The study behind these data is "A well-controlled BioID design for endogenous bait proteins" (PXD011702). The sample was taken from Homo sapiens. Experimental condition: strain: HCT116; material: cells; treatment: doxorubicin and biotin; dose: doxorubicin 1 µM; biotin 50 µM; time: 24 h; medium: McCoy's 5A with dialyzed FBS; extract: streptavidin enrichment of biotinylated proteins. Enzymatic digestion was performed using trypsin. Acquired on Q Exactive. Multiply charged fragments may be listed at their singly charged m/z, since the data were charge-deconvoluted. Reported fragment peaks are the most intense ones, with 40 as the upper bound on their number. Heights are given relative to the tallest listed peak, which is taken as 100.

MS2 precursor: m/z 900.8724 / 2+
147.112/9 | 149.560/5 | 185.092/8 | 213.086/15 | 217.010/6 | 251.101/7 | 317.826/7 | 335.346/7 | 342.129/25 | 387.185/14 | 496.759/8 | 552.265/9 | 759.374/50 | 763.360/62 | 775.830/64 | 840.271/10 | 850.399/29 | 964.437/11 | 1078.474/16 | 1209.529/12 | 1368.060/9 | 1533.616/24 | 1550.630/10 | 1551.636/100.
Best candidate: YSPDEMNNSPNFEEK (99%)
Molecular formula: C76H109N19O30S | Calculated monoisotopic mass: 1799.7308 Da | Precursor error: -0.3 ppm | Explained intensity: 61% | Bond coverage: 8 of 14 | Protein's organism: Homo sapiens
Ion assignments:
mz,ion
147.112,y1
185.092,int(SP)
213.086,int(PD)
251.101,b2
342.129,int(PDE)
387.185,y3-H2O
552.265,y4
763.360,y6
775.830,y13++
850.399,y7
964.437,y8
1078.474,y9
1209.529,y10
1533.616,y13-NH3
1550.630,y13